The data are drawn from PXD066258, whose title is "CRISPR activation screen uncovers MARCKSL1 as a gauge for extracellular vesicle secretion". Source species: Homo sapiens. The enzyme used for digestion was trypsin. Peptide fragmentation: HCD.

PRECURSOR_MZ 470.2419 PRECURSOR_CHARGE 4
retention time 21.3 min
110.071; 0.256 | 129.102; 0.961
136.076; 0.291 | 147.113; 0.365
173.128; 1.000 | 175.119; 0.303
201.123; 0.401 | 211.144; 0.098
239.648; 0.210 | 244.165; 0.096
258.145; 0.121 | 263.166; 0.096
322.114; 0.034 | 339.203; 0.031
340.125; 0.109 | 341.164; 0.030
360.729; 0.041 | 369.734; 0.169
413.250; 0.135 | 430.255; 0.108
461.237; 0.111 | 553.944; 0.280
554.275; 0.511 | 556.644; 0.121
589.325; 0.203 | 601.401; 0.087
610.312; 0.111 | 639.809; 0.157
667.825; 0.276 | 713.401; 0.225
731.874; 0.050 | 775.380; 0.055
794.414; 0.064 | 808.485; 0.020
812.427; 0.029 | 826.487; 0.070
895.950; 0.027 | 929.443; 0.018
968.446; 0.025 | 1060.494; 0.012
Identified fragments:
173.128 a2
175.119 y1
201.123 b2
239.648 y3(2+)
610.312 y9(2+)
667.825 y10(2+)
731.874 y11(2+)
Putative peptide: SLQSKDEQQQLDFRR 0.99
Elemental formula: C78H128N26O28 | Precursor error: -0.3 ppm | Bonds covered: 6 of 14 | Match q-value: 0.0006